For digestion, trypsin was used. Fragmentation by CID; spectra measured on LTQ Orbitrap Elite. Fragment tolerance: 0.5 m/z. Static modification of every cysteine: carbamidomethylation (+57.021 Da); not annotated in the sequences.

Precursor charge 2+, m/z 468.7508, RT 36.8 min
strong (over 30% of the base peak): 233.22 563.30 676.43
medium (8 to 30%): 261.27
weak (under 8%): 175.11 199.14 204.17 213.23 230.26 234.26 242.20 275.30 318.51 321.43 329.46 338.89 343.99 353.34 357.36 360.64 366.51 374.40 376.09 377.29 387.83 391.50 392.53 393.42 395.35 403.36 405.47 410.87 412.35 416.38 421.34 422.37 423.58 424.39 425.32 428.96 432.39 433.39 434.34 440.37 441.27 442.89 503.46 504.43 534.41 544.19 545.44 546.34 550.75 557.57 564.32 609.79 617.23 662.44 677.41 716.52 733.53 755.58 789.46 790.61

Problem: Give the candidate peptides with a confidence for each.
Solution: FLLCQAGK [0.99]

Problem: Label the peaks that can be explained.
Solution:
204.17 y2
233.22 a2
261.27 b2
275.30 y3
338.89 y6²⁺
374.40 b3
395.35 y7²⁺
403.36 y4
563.30 y5
564.32 y5 isotope
676.43 y6
677.41 y6 isotope
733.53 b6
789.46 y7

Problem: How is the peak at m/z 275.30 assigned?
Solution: m/z 275.30 = y3; the last 3 residues (AGK), charge 1+.

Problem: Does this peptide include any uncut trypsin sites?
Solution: The peptide contains none.

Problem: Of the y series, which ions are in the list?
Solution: y2, y3, y4, y5, y6 and y7.